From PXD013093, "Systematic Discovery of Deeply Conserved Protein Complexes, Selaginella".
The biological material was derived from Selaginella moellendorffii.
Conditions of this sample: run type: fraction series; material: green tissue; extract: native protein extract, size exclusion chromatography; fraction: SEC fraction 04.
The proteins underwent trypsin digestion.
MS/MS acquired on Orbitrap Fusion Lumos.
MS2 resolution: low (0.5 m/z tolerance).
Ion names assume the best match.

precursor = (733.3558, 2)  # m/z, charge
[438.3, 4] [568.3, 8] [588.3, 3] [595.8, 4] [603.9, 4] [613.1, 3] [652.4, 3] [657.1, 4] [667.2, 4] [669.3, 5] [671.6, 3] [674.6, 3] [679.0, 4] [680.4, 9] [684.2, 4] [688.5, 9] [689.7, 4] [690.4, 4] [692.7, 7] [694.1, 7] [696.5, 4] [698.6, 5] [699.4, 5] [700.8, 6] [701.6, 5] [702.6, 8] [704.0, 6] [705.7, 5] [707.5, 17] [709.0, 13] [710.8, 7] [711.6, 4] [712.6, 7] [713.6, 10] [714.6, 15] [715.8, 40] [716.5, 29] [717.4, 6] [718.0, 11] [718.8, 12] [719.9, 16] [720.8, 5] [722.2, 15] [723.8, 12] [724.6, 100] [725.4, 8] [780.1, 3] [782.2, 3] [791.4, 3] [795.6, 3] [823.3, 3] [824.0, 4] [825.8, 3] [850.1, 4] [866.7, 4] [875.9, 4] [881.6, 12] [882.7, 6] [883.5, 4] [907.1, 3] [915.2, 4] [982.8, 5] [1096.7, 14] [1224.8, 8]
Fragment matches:
y4 438.3
y6 680.4
y8 881.6
y10 1096.7
y11 1224.8
b5-NH3 568.3
precursor-H2O^2+ 724.6
Interpretation: QLQNTSNNQGAYK, confident, 99%
PTMs: none
Monoisotopic mass: 1464.6957 Da
Precursor error: +0.9 ppm
Explained intensity: 28%
Backbone bonds with an ion: 5 of 12